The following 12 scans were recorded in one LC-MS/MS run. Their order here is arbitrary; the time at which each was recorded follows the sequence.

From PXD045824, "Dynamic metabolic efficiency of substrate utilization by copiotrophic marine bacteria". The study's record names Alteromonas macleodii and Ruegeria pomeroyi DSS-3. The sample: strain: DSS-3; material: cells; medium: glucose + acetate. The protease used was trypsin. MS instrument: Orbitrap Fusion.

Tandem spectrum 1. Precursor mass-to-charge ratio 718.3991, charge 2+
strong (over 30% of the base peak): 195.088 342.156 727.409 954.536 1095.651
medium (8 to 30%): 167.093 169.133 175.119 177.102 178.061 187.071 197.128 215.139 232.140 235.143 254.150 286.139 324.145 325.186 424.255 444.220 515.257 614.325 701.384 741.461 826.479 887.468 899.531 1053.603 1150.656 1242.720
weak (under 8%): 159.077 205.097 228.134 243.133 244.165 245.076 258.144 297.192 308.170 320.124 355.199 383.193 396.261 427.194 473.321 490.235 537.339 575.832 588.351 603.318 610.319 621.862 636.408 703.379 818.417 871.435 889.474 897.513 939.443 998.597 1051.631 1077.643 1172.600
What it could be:
1) GEVPVGAVIVAPDGR: 99%
Fragment assignments:
* 175.119 = y1
* 232.140 = y2
* 444.220 = y4
* 515.257 = y5
* 614.325 = y6
* 727.409 = y7
* 826.479 = y8
* 897.513 = y9
* 954.536 = y10
* 1053.603 = y11
* 1150.656 = y12
* 575.832 = y12++
* 187.071 = b2
* 286.139 = b3
* 383.193 = b4
* 610.319 = b7
* 427.194 = y4-NH3
* 355.199 = y7-H2O++
* 159.077 = a2
* 258.144 = a3
* 228.134 = VGA internal
* 254.150 = PVG internal
* 325.186 = PVGA internal
* 424.255 = PVGAV internal
* 537.339 = PVGAVI internal
Looks chimeric with: YVDGLGQVISNGGR [z=2] - y5 490.235, y6 603.318, y9 887.468, y12 1172.600
Eluted at 79.1 min

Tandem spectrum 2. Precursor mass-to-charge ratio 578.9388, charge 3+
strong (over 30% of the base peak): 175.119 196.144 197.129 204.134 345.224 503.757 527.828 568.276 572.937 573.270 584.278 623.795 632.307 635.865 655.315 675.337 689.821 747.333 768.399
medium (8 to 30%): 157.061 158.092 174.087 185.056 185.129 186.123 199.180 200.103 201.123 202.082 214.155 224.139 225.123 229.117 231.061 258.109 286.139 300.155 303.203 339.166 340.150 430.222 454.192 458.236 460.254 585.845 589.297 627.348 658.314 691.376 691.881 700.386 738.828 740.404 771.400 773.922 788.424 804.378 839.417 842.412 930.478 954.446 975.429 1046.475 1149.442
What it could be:
1) QLDDQEFNREDGLR: 99%
Fragment assignments:
* 175.119 = y1
* 345.224 = y3
* 460.254 = y4
* 589.297 = y5
* 430.222 = y7++
* 503.757 = y8++
* 568.276 = y9++
* 632.307 = y10++
* 689.821 = y11++
* 747.333 = y12++
* 158.092 = y1-NH3
* 842.412 = y7-NH3
* 623.795 = y10-NH3++
* 224.139 = b2-H2O
* 225.123 = b2-NH3
* 339.166 = b3-H2O
* 340.150 = b3-NH3
* 454.192 = b4-H2O
* 214.155 = a2
* 572.937 = precursor-H2O+++
* 201.123 = LD-CO internal
* 229.117 = LD internal
* 231.061 = DD internal
* 258.109 = QE internal
* 286.139 = DGL internal
* 573.270 = precursor-H2O+++ isotope
Eluted at 63.8 min

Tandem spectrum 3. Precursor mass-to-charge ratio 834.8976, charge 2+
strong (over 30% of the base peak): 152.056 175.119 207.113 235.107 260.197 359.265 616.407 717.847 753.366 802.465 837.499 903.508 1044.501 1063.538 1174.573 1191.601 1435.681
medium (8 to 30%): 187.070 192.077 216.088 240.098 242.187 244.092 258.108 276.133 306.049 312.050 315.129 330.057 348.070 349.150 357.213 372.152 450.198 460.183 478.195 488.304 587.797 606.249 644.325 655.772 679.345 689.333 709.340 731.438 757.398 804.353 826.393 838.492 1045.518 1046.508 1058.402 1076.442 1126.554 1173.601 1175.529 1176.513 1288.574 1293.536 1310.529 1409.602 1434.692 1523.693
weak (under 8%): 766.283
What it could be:
1) YAGGEQC[Carbamidomethyl]TADKEVLK: 99%
Fragment assignments:
* 260.197 = y2
* 359.265 = y3
* 488.304 = y4
* 616.407 = y5
* 731.438 = y6
* 802.465 = y7
* 903.508 = y8
* 1063.538 = y9
* 1191.601 = y10
* 689.333 = y12++
* 1434.692 = y13
* 717.847 = y13++
* 753.366 = y14++
* 235.107 = b2
* 349.150 = b4
* 478.195 = b5
* 606.249 = b6
* 766.283 = b7
* 1310.529 = b12
* 655.772 = b12++
* 1409.602 = b13
* 242.187 = y2-H2O
* 1045.518 = y9-H2O
* 1046.508 = y9-NH3
* 1173.601 = y10-H2O
* 1174.573 = y10-NH3
* 587.797 = y10-NH3++
* 709.340 = y13-NH3++
* 460.183 = b5-H2O
* 207.113 = a2
* 450.198 = a5
* 826.393 = precursor-NH3++
* 187.070 = GE internal
* 240.098 = EQ-H2O internal
* 244.092 = GGE internal
* 258.108 = EQ internal
* 315.129 = GEQ internal
* 357.213 = KEV internal
* 372.152 = GGEQ internal
Eluted at 45.1 min

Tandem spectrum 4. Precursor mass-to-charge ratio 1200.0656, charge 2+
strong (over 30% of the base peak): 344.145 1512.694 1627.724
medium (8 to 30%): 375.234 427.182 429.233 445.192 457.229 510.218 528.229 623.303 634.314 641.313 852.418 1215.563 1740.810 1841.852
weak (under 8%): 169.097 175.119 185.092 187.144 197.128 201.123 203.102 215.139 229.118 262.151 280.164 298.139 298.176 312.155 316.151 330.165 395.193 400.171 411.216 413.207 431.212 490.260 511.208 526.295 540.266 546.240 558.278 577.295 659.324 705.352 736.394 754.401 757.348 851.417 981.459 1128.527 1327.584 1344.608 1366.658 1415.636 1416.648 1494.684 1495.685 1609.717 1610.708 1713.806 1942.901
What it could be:
1) IDDITTLDPAESFEFAGSDLSR: 99%
Fragment assignments:
* 175.119 = y1
* 262.151 = y2
* 375.234 = y3
* 490.260 = y4
* 577.295 = y5
* 634.314 = y6
* 705.352 = y7
* 852.418 = y8
* 981.459 = y9
* 1128.527 = y10
* 1215.563 = y11
* 1344.608 = y12
* 1415.636 = y13
* 1512.694 = y14
* 1627.724 = y15
* 1740.810 = y16
* 1841.852 = y17
* 1942.901 = y18
* 229.118 = b2
* 344.145 = b3
* 457.229 = b4
* 558.278 = b5
* 659.324 = b6
* 1327.584 = y12-NH3
* 1494.684 = y14-H2O
* 1609.717 = y15-H2O
* 1610.708 = y15-NH3
* 540.266 = b5-H2O
* 641.313 = b6-H2O
* 754.401 = b7-H2O
* 201.123 = a2
* 316.151 = a3
* 429.233 = a4
* 169.097 = PA internal
* 185.092 = TT-H2O internal
* 187.144 = IT-CO internal
* 197.128 = IT-H2O internal
* 203.102 = TT internal
* 215.139 = IT internal
* 298.139 = PAE internal
* 312.155 = DIT-H2O internal
* 330.165 = DIT internal
* 431.212 = DITT internal
* 445.192 = DDIT internal
* 1416.648 = y13 isotope
* 1495.685 = y14-H2O isotope
Eluted at 121.2 min

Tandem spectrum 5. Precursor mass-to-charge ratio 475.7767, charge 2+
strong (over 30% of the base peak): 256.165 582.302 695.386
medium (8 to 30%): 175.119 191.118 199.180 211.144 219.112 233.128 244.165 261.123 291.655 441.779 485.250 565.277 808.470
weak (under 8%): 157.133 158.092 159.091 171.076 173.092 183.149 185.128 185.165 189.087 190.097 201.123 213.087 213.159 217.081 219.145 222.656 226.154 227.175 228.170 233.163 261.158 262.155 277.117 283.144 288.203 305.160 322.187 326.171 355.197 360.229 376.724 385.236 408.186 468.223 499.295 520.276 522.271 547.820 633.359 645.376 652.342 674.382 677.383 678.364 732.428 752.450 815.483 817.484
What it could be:
1) AAILPYFR: 99%
Fragment assignments:
* 175.119 = y1
* 322.187 = y2
* 485.250 = y3
* 582.302 = y4
* 291.655 = y4++
* 695.386 = y5
* 808.470 = y6
* 256.165 = b3
* 158.092 = y1-NH3
* 305.160 = y2-NH3
* 468.223 = y3-NH3
* 565.277 = y4-NH3
* 283.144 = y4-NH3++
* 678.364 = y5-NH3
* 228.170 = a3
* 157.133 = AI-CO internal
* 183.149 = LP-CO internal
* 185.128 = AI internal
* 199.180 = IL-CO internal
* 211.144 = LP internal
* 227.175 = IL internal
* 233.128 = PY-CO internal
* 261.123 = PY internal
Eluted at 95.4 min

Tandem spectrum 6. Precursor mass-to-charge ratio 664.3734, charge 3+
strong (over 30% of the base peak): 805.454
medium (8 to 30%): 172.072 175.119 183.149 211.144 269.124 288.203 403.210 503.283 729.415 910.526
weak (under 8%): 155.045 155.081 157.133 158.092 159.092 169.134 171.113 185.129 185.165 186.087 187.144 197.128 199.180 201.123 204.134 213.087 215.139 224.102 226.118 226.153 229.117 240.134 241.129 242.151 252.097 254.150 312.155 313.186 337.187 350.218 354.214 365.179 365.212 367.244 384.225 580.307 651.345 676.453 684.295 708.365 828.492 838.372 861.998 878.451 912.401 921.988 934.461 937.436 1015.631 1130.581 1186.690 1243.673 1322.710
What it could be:
1) GNPLPLRLPVEPGAYEIR: 99%
Fragment assignments:
* 175.119 = y1
* 288.203 = y2
* 580.307 = y4
* 651.345 = y5
* 708.365 = y6
* 403.210 = y7++
* 934.461 = y8
* 1130.581 = y10
* 1243.673 = y11
* 805.454 = y14++
* 861.998 = y15++
* 910.526 = y16++
* 172.072 = b2
* 269.124 = b3
* 1186.690 = b11
* 158.092 = y1-NH3
* 155.045 = b2-NH3
* 252.097 = b3-NH3
* 365.179 = b4-NH3
* 241.129 = a3
* 155.081 = PG internal
* 169.134 = PV-CO internal
* 183.149 = PL-CO internal
* 197.128 = PV internal
* 201.123 = VE-CO internal
* 211.144 = PL internal
* 226.118 = PGA internal
* 229.117 = VE internal
* 367.244 = PLR internal
* 676.453 = PLRLPV internal
Eluted at 106.7 min

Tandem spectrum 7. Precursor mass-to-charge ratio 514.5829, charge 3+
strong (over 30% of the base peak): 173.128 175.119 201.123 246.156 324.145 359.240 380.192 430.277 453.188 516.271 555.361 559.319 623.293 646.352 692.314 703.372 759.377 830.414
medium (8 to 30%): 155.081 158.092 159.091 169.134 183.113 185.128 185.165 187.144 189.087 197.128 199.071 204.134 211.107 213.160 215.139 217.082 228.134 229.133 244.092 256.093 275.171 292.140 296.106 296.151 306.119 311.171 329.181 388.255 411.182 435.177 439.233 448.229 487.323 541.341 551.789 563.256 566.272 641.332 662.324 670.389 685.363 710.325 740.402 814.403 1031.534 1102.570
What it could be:
1) HWELGSEGSEALAR: 99%
Fragment assignments:
* 175.119 = y1
* 246.156 = y2
* 359.240 = y3
* 430.277 = y4
* 559.319 = y5
* 646.352 = y6
* 703.372 = y7
* 324.145 = b2
* 453.188 = b3
* 566.272 = b4
* 623.293 = b5
* 710.325 = b6
* 158.092 = y1-NH3
* 685.363 = y7-H2O
* 814.403 = y8-H2O
* 435.177 = b3-H2O
* 692.314 = b6-H2O
* 411.182 = b7-H2O++
* 296.151 = a2
* 185.128 = AL internal
* 189.087 = SE-CO internal
* 199.071 = SE-H2O internal
* 217.082 = SE internal
* 159.091 = Imm-W
Looks chimeric with: LNTIAPGHVTMYVK [z=3] - b2 228.134, b3 329.181, y5 641.332, y6 740.402, y9 1031.534, y10 1102.570
Eluted at 72.3 min

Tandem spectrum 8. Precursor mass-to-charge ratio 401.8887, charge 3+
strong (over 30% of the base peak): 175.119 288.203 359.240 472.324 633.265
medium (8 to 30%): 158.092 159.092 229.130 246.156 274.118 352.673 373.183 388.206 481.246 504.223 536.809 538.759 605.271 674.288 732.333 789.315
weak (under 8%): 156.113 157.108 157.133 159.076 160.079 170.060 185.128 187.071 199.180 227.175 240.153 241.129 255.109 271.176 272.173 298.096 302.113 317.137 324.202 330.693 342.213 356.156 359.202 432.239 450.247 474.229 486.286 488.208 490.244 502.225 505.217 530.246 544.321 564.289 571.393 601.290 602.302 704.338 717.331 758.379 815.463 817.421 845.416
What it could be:
1) MTRDEVLLAR: 99%
Fragment assignments:
* 175.119 = y1
* 246.156 = y2
* 359.240 = y3
* 472.324 = y4
* 571.393 = y5
* 815.463 = y7
* 486.286 = y8++
* 536.809 = y9++
* 504.223 = b4
* 633.265 = b5
* 317.137 = b5++
* 732.333 = b6
* 845.416 = b7
* 157.108 = y1-H2O
* 158.092 = y1-NH3
* 229.130 = y2-NH3
* 342.213 = y3-NH3
* 605.271 = a5
* 704.338 = a6
* 817.421 = a7
* 157.133 = LA-CO internal
* 185.128 = LA internal
* 199.180 = LL-CO internal
* 227.175 = LL internal
* 373.183 = TRD internal
* 502.225 = TRDE internal
Eluted at 55.1 min

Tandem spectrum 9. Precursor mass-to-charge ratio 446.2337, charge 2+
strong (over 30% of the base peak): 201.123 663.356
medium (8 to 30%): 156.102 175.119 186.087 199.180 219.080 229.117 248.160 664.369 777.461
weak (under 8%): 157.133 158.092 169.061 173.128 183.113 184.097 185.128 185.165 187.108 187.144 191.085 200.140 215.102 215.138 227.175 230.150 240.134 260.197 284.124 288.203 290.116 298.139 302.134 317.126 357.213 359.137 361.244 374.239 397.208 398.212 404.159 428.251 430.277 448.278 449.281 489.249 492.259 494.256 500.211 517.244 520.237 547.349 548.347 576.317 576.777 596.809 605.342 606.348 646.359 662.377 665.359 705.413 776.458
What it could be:
1) DISMANLK: 95%
Fragment assignments:
* 260.197 = y2
* 374.239 = y3
* 576.317 = y5
* 663.356 = y6
* 229.117 = b2
* 357.213 = y3-NH3
* 428.251 = y4-NH3
* 298.139 = b3-H2O
* 500.211 = b5-H2O
* 201.123 = a2
* 290.116 = SMA internal
* 317.126 = MAN internal
* 404.159 = SMAN internal
Eluted at 67.0 min

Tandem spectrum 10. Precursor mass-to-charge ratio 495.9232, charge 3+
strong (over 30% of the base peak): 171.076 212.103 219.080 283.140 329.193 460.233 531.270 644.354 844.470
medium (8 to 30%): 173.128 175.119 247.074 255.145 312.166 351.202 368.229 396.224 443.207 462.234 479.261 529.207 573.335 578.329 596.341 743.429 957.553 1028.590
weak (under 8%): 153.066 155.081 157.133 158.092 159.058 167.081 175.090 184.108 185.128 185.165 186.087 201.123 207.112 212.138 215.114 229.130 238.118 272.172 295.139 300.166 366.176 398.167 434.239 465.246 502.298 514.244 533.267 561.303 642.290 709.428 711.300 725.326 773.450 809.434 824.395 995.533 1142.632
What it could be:
1) DMPNALTVIAMGPR: 99%
Fragment assignments:
* 175.119 = y1
* 272.172 = y2
* 329.193 = y3
* 460.233 = y4
* 531.270 = y5
* 644.354 = y6
* 743.429 = y7
* 844.470 = y8
* 957.553 = y9
* 1028.590 = y10
* 1142.632 = y11
* 247.074 = b2
* 529.207 = b5
* 642.290 = b6
* 158.092 = y1-NH3
* 255.145 = y2-NH3
* 312.166 = y3-NH3
* 443.207 = y4-NH3
* 514.244 = y5-NH3
* 725.326 = b7-H2O
* 824.395 = b8-H2O
* 219.080 = a2
* 155.081 = GP internal
* 157.133 = AL-CO internal
* 173.128 = TV-CO internal
* 184.108 = PN-CO internal
* 185.128 = AL internal
* 186.087 = NA internal
* 201.123 = TV internal
* 212.103 = PN internal
* 283.140 = PNA internal
* 396.224 = PNAL internal
* 596.341 = PNALTV internal
Eluted at 113.0 min

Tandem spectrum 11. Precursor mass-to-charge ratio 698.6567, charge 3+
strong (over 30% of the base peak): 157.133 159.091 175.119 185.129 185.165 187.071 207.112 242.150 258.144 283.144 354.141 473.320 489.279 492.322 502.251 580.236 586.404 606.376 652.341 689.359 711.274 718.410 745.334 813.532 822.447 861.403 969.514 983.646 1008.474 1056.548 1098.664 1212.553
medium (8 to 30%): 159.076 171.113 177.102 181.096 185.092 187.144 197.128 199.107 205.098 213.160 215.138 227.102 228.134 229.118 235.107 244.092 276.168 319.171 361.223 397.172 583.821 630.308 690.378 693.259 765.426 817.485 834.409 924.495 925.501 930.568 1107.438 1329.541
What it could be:
1) HTDPEMPTESFGLYGLSGR: 99%
Fragment assignments:
* 175.119 = y1
* 319.171 = y3
* 489.279 = y5
* 652.341 = y6
* 765.426 = y7
* 822.447 = y8
* 969.514 = y9
* 1056.548 = y10
* 354.141 = b3
* 580.236 = b5
* 711.274 = b6
* 1329.541 = b12
* 693.259 = b6-H2O
* 1107.438 = b10-H2O
* 258.144 = GLS internal
Eluted at 98.9 min

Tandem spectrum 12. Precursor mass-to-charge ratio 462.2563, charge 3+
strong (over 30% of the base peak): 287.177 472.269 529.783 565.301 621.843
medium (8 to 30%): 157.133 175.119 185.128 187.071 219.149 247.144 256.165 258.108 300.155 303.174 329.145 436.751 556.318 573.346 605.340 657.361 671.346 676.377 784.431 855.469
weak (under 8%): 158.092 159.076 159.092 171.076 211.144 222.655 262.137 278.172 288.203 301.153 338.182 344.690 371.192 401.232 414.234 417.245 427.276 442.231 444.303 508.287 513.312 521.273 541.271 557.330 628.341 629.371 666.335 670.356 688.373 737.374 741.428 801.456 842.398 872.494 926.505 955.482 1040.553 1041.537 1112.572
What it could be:
1) AALADAALDERLR: 99%
Fragment assignments:
* 175.119 = y1
* 288.203 = y2
* 444.303 = y3
* 222.655 = y3++
* 573.346 = y4
* 287.177 = y4++
* 688.373 = y5
* 344.690 = y5++
* 801.456 = y6
* 401.232 = y6++
* 872.494 = y7
* 436.751 = y7++
* 472.269 = y8++
* 529.783 = y9++
* 565.301 = y10++
* 621.843 = y11++
* 657.361 = y12++
* 256.165 = b3
* 442.231 = b5
* 158.092 = y1-NH3
* 427.276 = y3-NH3
* 556.318 = y4-NH3
* 278.172 = y4-H2O++
* 671.346 = y5-NH3
* 784.431 = y6-NH3
* 855.469 = y7-NH3
* 926.505 = y8-NH3
* 1040.553 = y9-H2O
* 1041.537 = y9-NH3
* 521.273 = y9-NH3++
* 1112.572 = y10-NH3
* 414.234 = a5
* 157.133 = AL-CO internal
* 159.076 = AD-CO internal
* 185.128 = AL internal
* 187.071 = AD internal
* 258.108 = ADA internal
* 300.155 = LAD internal
* 329.145 = ADAA internal
* 371.192 = ALAD internal
Eluted at 71.6 min